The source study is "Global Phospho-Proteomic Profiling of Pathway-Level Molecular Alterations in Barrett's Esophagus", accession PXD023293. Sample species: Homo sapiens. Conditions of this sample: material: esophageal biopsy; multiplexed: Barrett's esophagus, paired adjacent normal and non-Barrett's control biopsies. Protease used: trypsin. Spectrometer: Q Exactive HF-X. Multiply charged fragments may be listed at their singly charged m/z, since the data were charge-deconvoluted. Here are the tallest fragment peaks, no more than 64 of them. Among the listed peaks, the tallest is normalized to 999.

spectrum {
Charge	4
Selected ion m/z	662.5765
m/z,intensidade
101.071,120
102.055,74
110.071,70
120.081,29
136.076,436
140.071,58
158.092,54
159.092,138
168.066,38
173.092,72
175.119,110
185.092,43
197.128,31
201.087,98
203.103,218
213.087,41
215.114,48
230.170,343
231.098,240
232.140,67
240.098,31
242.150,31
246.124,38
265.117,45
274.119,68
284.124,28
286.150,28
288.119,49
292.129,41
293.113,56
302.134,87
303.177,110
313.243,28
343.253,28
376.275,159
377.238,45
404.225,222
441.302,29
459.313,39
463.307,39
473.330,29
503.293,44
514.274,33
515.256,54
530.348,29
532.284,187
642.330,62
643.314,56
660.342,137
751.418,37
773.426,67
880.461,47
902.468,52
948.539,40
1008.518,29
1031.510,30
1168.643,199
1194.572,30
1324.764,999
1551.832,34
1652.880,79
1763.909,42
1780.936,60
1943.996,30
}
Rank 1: TEAESWYQTK(tmt)YEELQQTAGR
Confidence in the match: 0.99
Close rivals: none close
Error: +0.2 ppm | Intensity explained: 66% | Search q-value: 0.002 | Source protein: Keratin, type II cytoskeletal 5 (KRT5, P13647) | Protein's organism: Homo sapiens | Precursor neutral mass: 2646.277 Da
Assigned peaks:
175.119: y(1)
232.140: y(2)
303.177: y(3)
404.225: y(4)
532.284: y(5)
660.342: y(6)
773.426: y(7)
902.468: y(8)
1031.510: y(9)
1194.572: y(10)
1551.832: y(11)
1652.880: y(12)
1780.936: y(13)
1943.996: y(14)
231.098: b(2)
302.134: b(3)
158.092: y(1)-NH3
215.114: y(2)-NH3
286.150: y(3)-NH3
514.274: y(5)-H2O
515.256: y(5)-NH3
642.330: y(6)-H2O
643.314: y(6)-NH3
1763.909: y(13)-NH3
213.087: b(2)-H2O
284.124: b(3)-H2O
203.103: a(2)
173.092: int. TA
201.087: int. EA
242.150: int. LQ
246.124: int. SW-CO
265.117: int. YE-CO
274.119: int. SW
288.119: int. AES
292.129: int. YQ
293.113: int. YE
441.302: int. TK(tmt)-H2O
459.313: int. TK(tmt)
751.418: int. TK(tmt)YE
101.071: immonium Q
102.055: immonium E
136.076: immonium Y
159.092: immonium W
230.170: cleaved tag